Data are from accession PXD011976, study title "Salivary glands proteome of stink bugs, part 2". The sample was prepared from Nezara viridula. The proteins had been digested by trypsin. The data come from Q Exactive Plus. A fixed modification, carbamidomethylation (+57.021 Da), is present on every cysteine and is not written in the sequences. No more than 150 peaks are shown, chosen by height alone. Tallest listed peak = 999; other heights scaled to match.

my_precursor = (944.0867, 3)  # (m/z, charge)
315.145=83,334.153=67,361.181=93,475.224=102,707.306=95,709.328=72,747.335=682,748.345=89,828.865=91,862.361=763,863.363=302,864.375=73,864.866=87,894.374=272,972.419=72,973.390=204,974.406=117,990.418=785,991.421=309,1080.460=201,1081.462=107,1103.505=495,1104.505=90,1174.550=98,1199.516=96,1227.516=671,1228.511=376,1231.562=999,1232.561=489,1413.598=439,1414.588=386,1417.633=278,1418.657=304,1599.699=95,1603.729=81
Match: PLHEMNGDWFWWGALQDGSQNGER (confidence 99%)
Modified residues: none; Monoisotopic mass: 2829.2354 Da; Bond coverage: 12 of 23; Observed mass: 2829.238 Da
Explained peaks:
315.145	int(WGA)
334.153	int(WF)
361.181	y3
475.224	y4
707.306	b11^2
709.328	y13^2
747.335	y7
748.345	y7 iso1
828.865	b13^2
862.361	y8
863.363	y8 iso1
894.374	b8
972.419	y9-H2O
973.390	y9-NH3
990.418	y9
991.421	y9 iso1
1080.460	b9
1081.462	b9 iso1
1103.505	y10
1104.505	y10 iso1
1174.550	y11
1227.516	b10
1228.511	b10 iso1
1231.562	y12
1232.561	y12 iso1
1413.598	b11
1417.633	y13
1599.699	b12
1603.729	y14